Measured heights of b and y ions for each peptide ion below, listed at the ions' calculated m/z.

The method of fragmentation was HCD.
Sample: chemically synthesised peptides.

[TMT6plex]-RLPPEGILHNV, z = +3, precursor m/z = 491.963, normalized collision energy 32
118.086 2 y1
193.639 1 b1²⁺
232.129 12 y2
250.181 1 b2²⁺
369.188 4 y3
386.271 1 b1
411.755 4 b5²⁺
440.266 6 b6²⁺
488.267 1 y9²⁺
496.808 31 b7²⁺
499.355 2 b2
553.350 100 b8²⁺
621.880 24 b9²⁺
652.378 2 y6
678.901 2 b10²⁺
879.525 2 b6
992.609 6 b7
1105.693 9 b8

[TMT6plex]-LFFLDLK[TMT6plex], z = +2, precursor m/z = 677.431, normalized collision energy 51
343.254 100 b1
376.276 29 y1
489.360 29 y2
490.323 51 b2
604.387 7 y3
637.391 14 b3
717.471 3 y4
750.475 2 b4
864.539 2 y5
865.502 9 b5
1011.608 1 y6

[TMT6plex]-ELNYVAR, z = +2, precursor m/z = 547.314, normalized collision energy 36
175.119 83 y1
246.156 8 y2
345.224 5 y3
359.213 29 b1
472.297 17 b2
508.288 7 y4
586.340 90 b3
622.331 12 y5
735.415 35 y6
749.403 100 b4
848.472 40 b5
919.509 24 b6

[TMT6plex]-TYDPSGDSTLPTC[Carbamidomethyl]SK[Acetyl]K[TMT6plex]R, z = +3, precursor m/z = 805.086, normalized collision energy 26
175.119 6 y1
331.218 8 b1
395.261 1 y4²⁺
494.281 5 b2
574.326 21 y7²⁺
609.308 100 b3
630.868 5 y8²⁺
681.392 2 y9²⁺
724.908 57 y10²⁺
782.422 2 y11²⁺
810.932 2 y12²⁺
850.414 1 b6
854.448 2 y13²⁺
902.975 96 y14²⁺
960.488 4 y15²⁺
965.441 15 b7
1042.020 4 y16²⁺
1050.593 1 y6
1120.069 4 b16²⁺
1147.646 10 y7
1153.521 2 b9
1266.605 3 b10

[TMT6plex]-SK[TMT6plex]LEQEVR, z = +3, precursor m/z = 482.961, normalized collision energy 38
175.119 44 y1
274.187 79 y2
317.202 4 b1
337.734 9 b2²⁺
394.276 12 b3²⁺
403.230 1 y3
458.797 37 b4²⁺
522.826 43 b5²⁺
531.289 10 y4
565.840 6 y7²⁺
587.348 100 b6²⁺
636.882 19 b7²⁺
773.415 4 y6

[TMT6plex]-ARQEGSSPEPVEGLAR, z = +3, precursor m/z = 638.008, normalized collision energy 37
175.119 26 y1
229.158 5 b2²⁺
246.156 3 y2
293.187 3 b3²⁺
357.708 13 b4²⁺
371.216 21 y7²⁺
386.219 5 b5²⁺
416.262 31 y4
429.735 8 b6²⁺
457.308 3 b2
473.251 26 b7²⁺
484.264 5 y9²⁺
521.778 5 b8²⁺
545.304 23 y5
586.299 77 b9²⁺
634.825 15 b10²⁺
644.373 15 y6
684.359 15 b11²⁺
714.410 3 b4
741.425 100 y7
748.881 15 b12²⁺
777.391 26 b13²⁺
833.934 8 b14²⁺
858.463 5 b6
869.452 8 b15²⁺
870.468 15 y8
945.495 10 b7
967.521 31 y9
1054.553 5 y10
1171.590 15 b9
1198.606 8 y12

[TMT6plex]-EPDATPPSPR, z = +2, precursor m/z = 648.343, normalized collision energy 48
175.119 27 y1
272.172 34 y2
277.158 1 y5²⁺
359.213 100 b1
456.266 15 b2
553.309 51 y5
571.292 62 b3
642.330 28 b4
654.357 4 y6
725.394 52 y7
743.377 22 b5
840.430 4 b6
937.474 18 y9

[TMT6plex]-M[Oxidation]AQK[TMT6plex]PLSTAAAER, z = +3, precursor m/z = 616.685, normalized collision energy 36
175.119 100 y1
304.162 2 y2
375.199 5 y3
377.206 8 b1
446.236 5 y4
448.243 3 b2
467.283 22 b4²⁺
517.273 11 y5
572.352 14 b6²⁺
576.301 3 b3
615.868 6 b7²⁺
618.321 9 y6
636.877 14 y10²⁺
666.391 6 b8²⁺
700.907 14 y11²⁺
701.910 16 b9²⁺
736.425 58 y12²⁺
737.429 34 b10²⁺
772.947 14 b11²⁺
818.437 8 y8
837.468 8 b12²⁺
915.489 69 y9
1272.747 3 y10

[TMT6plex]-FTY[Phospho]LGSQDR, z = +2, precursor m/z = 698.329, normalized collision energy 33
175.119 100 y1
290.146 16 y2
377.239 37 b1
418.204 9 y3
478.286 12 b2
505.237 13 y4
562.258 13 y5
675.342 21 y6
721.316 18 b3
834.400 20 b4
891.422 23 b5
918.372 7 y7
978.453 5 b6
1019.419 25 y8
1106.512 9 b7
1221.539 46 b8

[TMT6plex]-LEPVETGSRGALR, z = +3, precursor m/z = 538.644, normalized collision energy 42
175.119 59 y1
286.685 1 y5²⁺
288.203 3 y2
330.201 1 y6²⁺
343.254 30 b1
358.712 4 y7²⁺
359.240 2 y3
409.236 54 y8²⁺
416.262 21 y4
472.297 100 b2
473.757 2 y9²⁺
523.291 3 y10²⁺
569.350 21 b3
571.817 56 y11²⁺
599.835 2 b9²⁺
628.346 3 b10²⁺
636.339 11 y12²⁺
663.864 6 b11²⁺
668.418 20 b4
716.416 1 y7
720.406 8 b12²⁺
797.461 11 b5
817.464 2 y8
946.506 1 y9
1142.628 2 y11
1255.684 1 b10